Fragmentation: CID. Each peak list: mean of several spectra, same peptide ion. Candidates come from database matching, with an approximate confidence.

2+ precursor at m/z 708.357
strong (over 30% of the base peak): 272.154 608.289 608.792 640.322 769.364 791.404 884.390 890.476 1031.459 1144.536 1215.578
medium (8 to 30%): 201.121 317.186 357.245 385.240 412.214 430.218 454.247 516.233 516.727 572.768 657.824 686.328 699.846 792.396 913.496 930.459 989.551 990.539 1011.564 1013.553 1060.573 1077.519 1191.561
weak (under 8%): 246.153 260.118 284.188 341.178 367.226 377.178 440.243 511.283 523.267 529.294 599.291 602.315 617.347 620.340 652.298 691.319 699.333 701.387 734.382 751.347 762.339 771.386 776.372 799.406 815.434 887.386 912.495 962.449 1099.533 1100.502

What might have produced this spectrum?
TVALFDEWHAAR (confidence 0.99)

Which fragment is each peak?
[(246.153, "y2"), (317.186, "y3"), (454.247, "y4"), (640.322, "y5"), (769.364, "y6"), (884.390, "y7"), (1031.459, "y8"), (516.233, "y8^2"), (1144.536, "y9"), (572.768, "y9^2"), (1215.578, "y10"), (608.289, "y10^2"), (657.824, "y11^2"), (201.121, "b2"), (272.154, "b3"), (385.240, "b4"), (776.372, "b7"), (962.449, "b8"), (751.347, "y6-H2O"), (599.291, "y10-H2O^2"), (367.226, "b4-H2O"), (357.245, "a4"), (699.333, "precursor-H2O^2"), (284.188, "int(VAL)"), (516.727, "y8^2 M+1"), (608.792, "y10^2 M+1")]